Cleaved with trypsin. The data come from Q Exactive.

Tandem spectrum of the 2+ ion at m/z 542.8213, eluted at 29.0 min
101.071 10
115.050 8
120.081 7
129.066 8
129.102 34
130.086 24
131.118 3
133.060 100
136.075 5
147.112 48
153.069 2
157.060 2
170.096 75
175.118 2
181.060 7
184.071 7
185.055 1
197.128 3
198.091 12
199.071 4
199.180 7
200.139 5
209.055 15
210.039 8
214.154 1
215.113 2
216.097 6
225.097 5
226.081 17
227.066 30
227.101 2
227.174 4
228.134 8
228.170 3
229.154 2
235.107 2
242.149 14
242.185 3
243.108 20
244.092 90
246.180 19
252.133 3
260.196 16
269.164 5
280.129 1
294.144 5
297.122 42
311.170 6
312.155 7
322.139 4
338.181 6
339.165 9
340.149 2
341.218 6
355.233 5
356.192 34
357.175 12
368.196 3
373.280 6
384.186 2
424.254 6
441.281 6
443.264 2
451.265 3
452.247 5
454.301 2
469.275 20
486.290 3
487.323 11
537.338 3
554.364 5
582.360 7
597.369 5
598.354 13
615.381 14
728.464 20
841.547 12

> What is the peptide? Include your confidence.
DQLIQNLLK (confidence 99%)

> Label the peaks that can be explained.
{"147.112": "y1", "260.196": "y2", "373.280": "y3", "487.323": "y4", "615.381": "y5", "728.464": "y6", "841.547": "y7", "244.092": "b2", "357.175": "b3", "129.102": "y1-18", "130.086": "y1-17", "242.185": "y2-18", "598.354": "y5-17", "226.081": "b2-18", "227.066": "b2-17", "339.165": "b3-18", "340.149": "b3-17", "452.247": "b4-18", "216.097": "a2", "341.218": "internal NLL", "355.233": "internal QLI", "356.192": "internal IQN", "469.275": "internal LIQN", "101.071": "imm(Q)"}

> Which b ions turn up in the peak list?
b2 and b3.

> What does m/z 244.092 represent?
m/z 244.092 represents b2, namely the first 2 residues (DQ), charge 1+.